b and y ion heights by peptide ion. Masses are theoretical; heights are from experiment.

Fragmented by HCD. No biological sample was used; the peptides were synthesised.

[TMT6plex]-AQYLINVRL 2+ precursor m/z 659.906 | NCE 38
{132.102, 1} = y_1
{288.203, 9} = y_2
{301.207, 36} = b_1
{387.271, 7} = y_3
{429.266, 39} = b_2
{501.314, 12} = y_4
{592.329, 64} = b_3
{594.359, 43} = b_8 2+
{614.398, 18} = y_5
{705.413, 100} = b_4
{727.482, 17} = y_6
{818.497, 50} = b_5
{890.546, 25} = y_7
{932.540, 49} = b_6
{1018.604, 34} = y_8
{1031.609, 13} = b_7

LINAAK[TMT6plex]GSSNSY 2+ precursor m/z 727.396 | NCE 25
{227.175, 41} = b_2
{269.113, 25} = y_2
{341.218, 55} = b_3
{412.255, 31} = b_4
{614.312, 78} = y_10 2+
{636.859, 90} = b_11 2+
{840.550, 100} = b_6
{897.572, 31} = b_7
{971.500, 55} = y_7
{984.604, 39} = b_8
{1042.537, 55} = y_8
{1113.574, 28} = y_9
{1227.617, 43} = y_10

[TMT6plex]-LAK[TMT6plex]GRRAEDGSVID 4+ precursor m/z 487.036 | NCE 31
{134.045, 13} = y_1
{247.129, 8} = y_2
{447.622, 1} = b_8 3+
{485.965, 16} = b_9 3+
{504.972, 1} = b_10 3+
{533.983, 38} = b_11 3+
{567.005, 100} = b_12 3+
{604.700, 15} = b_13 3+
{800.470, 2} = b_11 2+
{850.004, 2} = b_12 2+

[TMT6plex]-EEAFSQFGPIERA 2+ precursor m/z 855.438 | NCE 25
{246.156, 38} = y_2
{359.213, 54} = b_1
{488.255, 64} = b_2
{559.292, 41} = b_3
{585.336, 17} = y_5
{642.357, 30} = y_6
{706.361, 34} = b_4
{789.425, 21} = y_7
{793.393, 18} = b_5
{810.915, 100} = b_12 2+
{917.484, 14} = y_8
{921.452, 29} = b_6
{1004.516, 20} = y_9
{1068.520, 33} = b_7
{1125.541, 21} = b_8
{1151.584, 16} = y_10
{1222.594, 31} = b_9
{1335.678, 14} = b_10
{1351.664, 23} = y_12

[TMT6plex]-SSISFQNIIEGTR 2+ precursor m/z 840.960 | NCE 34
{175.119, 40} = y_1
{317.202, 40} = b_1
{333.188, 100} = y_3
{404.234, 60} = b_2
{517.318, 60} = b_3
{575.315, 20} = y_5
{604.350, 60} = b_4
{751.419, 20} = b_5
{879.477, 40} = b_6
{930.500, 20} = y_8
{993.520, 60} = b_7
{1077.569, 20} = y_9
{1106.604, 40} = b_8
{1164.601, 60} = y_10
{1348.731, 20} = b_10
{1364.717, 40} = y_12

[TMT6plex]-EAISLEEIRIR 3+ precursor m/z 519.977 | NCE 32
{175.119, 41} = y_1
{279.198, 100} = y_4 2+
{288.203, 14} = y_2
{343.719, 39} = y_5 2+
{359.213, 13} = b_1
{408.240, 7} = y_6 2+
{430.250, 31} = b_2
{444.304, 7} = y_3
{464.782, 7} = y_7 2+
{508.298, 15} = y_8 2+
{543.334, 47} = b_3
{557.388, 9} = y_4
{564.840, 7} = y_9 2+
{600.359, 34} = y_10 2+
{630.366, 89} = b_4
{635.864, 62} = b_9 2+
{686.431, 13} = y_5
{692.406, 33} = b_10 2+
{743.450, 37} = b_5
{815.473, 15} = y_6
{872.493, 41} = b_6
{928.557, 3} = y_7
{1001.535, 46} = b_7
{1015.589, 8} = y_8

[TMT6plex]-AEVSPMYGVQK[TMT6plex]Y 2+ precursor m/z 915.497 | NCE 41
{301.207, 39} = b_1
{430.250, 100} = b_2
{529.318, 43} = b_3
{539.339, 26} = y_2
{616.350, 37} = b_4
{667.398, 21} = y_3
{766.466, 7} = y_4
{823.488, 18} = y_5
{844.444, 16} = b_6
{986.551, 11} = y_6
{1007.507, 11} = b_7
{1064.528, 16} = b_8
{1214.644, 10} = y_8

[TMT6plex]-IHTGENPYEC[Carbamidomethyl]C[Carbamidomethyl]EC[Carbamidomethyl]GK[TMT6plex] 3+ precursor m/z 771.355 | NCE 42
{240.660, 11} = b_2 2+
{291.184, 11} = b_3 2+
{297.168, 1} = y_3 2+
{319.695, 15} = b_4 2+
{343.254, 40} = b_1
{376.276, 20} = y_1
{384.216, 34} = b_5 2+
{433.297, 56} = y_2
{441.238, 100} = b_6 2+
{480.313, 45} = b_2
{489.764, 29} = b_7 2+
{571.296, 1} = b_8 2+
{581.361, 12} = b_3
{593.328, 40} = y_3
{635.817, 1} = b_9 2+
{638.382, 9} = b_4
{722.370, 16} = y_4
{767.425, 14} = b_5
{881.468, 30} = b_6
{1042.432, 8} = y_6
{1171.474, 6} = y_7

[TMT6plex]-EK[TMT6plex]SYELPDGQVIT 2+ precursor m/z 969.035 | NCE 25
{233.150, 2} = y_2
{359.213, 1} = b_1
{604.850, 8} = b_6 2+
{653.376, 2} = b_7 2+
{710.890, 36} = b_8 2+
{716.471, 1} = b_2
{729.378, 10} = y_7
{739.401, 3} = b_9 2+
{789.932, 3} = y_12 2+
{803.430, 51} = b_10 2+
{842.462, 3} = y_8
{852.964, 100} = b_11 2+
{909.506, 74} = b_12 2+
{966.566, 1} = b_4
{1095.609, 5} = b_5
{1208.693, 11} = b_6
{1420.772, 1} = b_8

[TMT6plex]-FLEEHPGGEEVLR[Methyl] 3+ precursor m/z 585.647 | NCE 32
{189.135, 13} = y_1
{302.219, 2} = y_2
{377.239, 4} = b_1
{401.287, 3} = y_3
{435.738, 100} = y_8 2+
{443.237, 39} = b_5 2+
{490.323, 5} = b_2
{491.763, 3} = b_6 2+
{504.267, 7} = y_9 2+
{520.274, 5} = b_7 2+
{530.330, 7} = y_4
{568.788, 3} = y_10 2+
{613.306, 2} = b_9 2+
{619.365, 23} = b_3
{659.372, 2} = y_5
{677.827, 7} = b_10 2+
{716.394, 15} = y_6
{727.362, 6} = b_11 2+
{748.408, 77} = b_4
{773.415, 40} = y_7
{783.904, 2} = b_12 2+
{870.468, 76} = y_8
{885.467, 35} = b_5

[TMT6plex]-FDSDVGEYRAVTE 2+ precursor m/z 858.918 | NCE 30
{249.108, 14} = y_2
{377.239, 29} = b_1
{492.266, 86} = b_2
{649.814, 43} = b_9 2+
{694.325, 100} = b_4
{734.867, 29} = b_11 2+
{738.378, 71} = y_6
{785.391, 29} = b_12 2+
{793.393, 14} = b_5
{979.457, 43} = b_7
{1023.511, 43} = y_9
{1225.570, 29} = y_11

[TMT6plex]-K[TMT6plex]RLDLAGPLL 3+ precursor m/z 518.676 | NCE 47
{132.102, 14} = y_1
{245.186, 1} = y_2
{294.218, 1} = b_1 2+
{372.268, 6} = b_2 2+
{428.810, 4} = b_3 2+
{486.324, 100} = b_4 2+
{542.866, 19} = b_5 2+
{578.384, 29} = b_6 2+
{587.428, 2} = b_1
{606.895, 39} = b_7 2+
{655.421, 3} = b_8 2+
{971.640, 1} = b_4